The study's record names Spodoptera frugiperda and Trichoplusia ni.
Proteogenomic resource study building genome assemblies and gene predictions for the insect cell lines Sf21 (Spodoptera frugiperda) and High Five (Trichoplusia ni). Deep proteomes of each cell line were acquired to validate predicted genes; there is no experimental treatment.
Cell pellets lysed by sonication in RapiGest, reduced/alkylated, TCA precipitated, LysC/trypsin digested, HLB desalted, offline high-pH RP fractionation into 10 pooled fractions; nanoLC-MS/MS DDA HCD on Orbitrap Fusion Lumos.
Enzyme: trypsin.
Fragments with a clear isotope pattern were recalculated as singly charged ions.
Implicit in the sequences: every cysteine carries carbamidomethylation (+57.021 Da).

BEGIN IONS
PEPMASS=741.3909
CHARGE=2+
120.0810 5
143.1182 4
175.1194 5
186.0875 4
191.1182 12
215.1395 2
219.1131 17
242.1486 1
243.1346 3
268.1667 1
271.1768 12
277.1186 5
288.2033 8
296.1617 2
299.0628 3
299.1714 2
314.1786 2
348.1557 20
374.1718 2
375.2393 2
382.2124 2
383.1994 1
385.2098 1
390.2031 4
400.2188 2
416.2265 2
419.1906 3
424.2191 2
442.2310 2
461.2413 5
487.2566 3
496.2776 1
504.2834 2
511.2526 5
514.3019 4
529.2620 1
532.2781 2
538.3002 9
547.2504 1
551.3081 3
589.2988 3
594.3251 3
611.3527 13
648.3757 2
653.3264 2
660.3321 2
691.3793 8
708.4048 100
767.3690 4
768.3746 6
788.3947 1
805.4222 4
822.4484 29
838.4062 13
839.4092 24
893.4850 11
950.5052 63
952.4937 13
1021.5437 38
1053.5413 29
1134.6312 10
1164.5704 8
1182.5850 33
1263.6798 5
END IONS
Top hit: AFELAGANPPPELR, 0.99
PTMs: none
Chemical formula: C67H104N18O20
Calculated monoisotopic mass: 1480.7674 Da
Precursor error: -0.1 ppm
Explained intensity: 68%
Bond coverage: 11 of 13
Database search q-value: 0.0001
Organism: Trichoplusia ni
Neutral mass: 1480.767 Da
Assigned peaks: Imm-F = 120.0810 | y1 = 175.1194 | internal AN = 186.0875 | a2 = 191.1182 | internal EL-CO = 215.1395 | b2 = 219.1131 | internal LAG = 242.1486 | internal EL = 243.1346 | y2-NH3 = 271.1768 | internal FE = 277.1186 | y2 = 288.2033 | b3 = 348.1557 | internal FEL = 390.2031 | y3-NH3 = 400.2188 | b4 = 461.2413 | a5 = 504.2834 | y4 = 514.3019 | b5 = 532.2781 | b6 = 589.2988 | y5-NH3 = 594.3251 | y5 = 611.3527 | b7 = 660.3321 | y6-NH3 = 691.3793 | y6 = 708.4048 | y7-NH3 = 805.4222 | y7 = 822.4484 | y8 = 893.4850 | y9 = 950.5052 | y10 = 1021.5437 | y11 = 1134.6312 | y12 = 1263.6798